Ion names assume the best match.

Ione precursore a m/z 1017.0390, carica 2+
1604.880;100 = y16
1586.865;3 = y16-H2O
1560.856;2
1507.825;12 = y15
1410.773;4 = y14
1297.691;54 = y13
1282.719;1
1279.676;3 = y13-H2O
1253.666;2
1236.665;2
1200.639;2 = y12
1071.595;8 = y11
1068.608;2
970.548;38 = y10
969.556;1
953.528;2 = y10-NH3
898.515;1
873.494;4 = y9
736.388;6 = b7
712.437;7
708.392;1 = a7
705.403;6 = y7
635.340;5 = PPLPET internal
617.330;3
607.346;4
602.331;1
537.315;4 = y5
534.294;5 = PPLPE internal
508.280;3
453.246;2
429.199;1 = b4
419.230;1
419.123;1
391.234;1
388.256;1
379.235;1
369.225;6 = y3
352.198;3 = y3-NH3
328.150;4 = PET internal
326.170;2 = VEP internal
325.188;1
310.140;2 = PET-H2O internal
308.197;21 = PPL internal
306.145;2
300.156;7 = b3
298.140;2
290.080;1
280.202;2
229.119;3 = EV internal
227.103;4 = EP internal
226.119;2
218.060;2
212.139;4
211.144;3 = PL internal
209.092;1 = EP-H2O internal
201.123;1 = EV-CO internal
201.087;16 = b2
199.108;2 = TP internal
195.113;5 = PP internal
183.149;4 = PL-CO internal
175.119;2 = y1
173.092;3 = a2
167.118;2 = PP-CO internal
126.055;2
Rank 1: AEVEPPLPETPPAPAPAPPR (prob. 0.99)
PTMs: none
Theoretical neutral mass: 2032.0629 Da
Stretches of unproven order: A1-E2, P12-A13, P14-A15, P16-A17

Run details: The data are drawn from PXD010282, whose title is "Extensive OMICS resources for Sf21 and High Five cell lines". The study's record names Spodoptera frugiperda and Trichoplusia ni. Sample conditions: strain: Sf21; material: cells; extract: tryptic peptides, high pH reversed-phase prefractionated; method: MaxQuant Andromeda peak list, HCD FTMS. Digestion enzyme: trypsin. Multiply charged fragments may be listed at their singly charged m/z, since the data were charge-deconvoluted.